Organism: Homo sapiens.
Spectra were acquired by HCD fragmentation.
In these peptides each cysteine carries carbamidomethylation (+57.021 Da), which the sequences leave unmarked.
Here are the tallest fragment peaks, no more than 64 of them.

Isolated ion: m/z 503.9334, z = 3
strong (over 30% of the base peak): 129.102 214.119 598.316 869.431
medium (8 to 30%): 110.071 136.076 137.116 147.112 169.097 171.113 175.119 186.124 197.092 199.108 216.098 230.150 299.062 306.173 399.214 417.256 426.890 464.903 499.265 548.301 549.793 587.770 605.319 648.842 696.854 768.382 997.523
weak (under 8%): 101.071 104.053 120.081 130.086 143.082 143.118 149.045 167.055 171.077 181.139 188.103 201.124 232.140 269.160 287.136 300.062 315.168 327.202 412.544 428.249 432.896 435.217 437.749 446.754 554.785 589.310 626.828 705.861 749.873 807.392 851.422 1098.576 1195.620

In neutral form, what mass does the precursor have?
The calculation (m/z − 1.00728) × 3 returns 1508.778 Da.

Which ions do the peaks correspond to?
| m/z | ion |
|---|---|
| 175.119 | y1 +R |
| 232.140 | y2 +G |
| 417.256 | y4 +GK |
| 548.301 | y5 +M |
| 605.319 | y6 +G |
| 768.382 | y7 +Y |
| 869.431 | y8 +T |
| 435.217 | y8^2 |
| 997.523 | y9 +K |
| 499.265 | y9^2 |
| 1098.576 | y10 +T |
| 549.793 | y10^2 |
| 1195.620 | y11 +P |
| 598.316 | y11^2 |
| 399.214 | y11^3 |
| 648.842 | y12^2 +T |
| 432.896 | y12^3 |
| 705.861 | y13^2 +N |
| 214.119 | b2 +VN |
| 315.168 | b3 +T |
| 851.422 | y8-H2O |
| 589.310 | y11-H2O^2 |
| 696.854 | y13-H2O^2 |
| 197.092 | b2-NH3 |
| 186.124 | a2 |
| 171.113 | int TP-CO |
| 188.103 | int NT-CO |
| 199.108 | int TP |
| 216.098 | int NT |
| 230.150 | int TK |
| 327.202 | int PTK |
| 428.249 | int TPTK |
| 104.053 | imm(M) |
| 136.076 | imm(Y) |

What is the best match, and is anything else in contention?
{"VNTPTKTYGMGKGR": "99%"}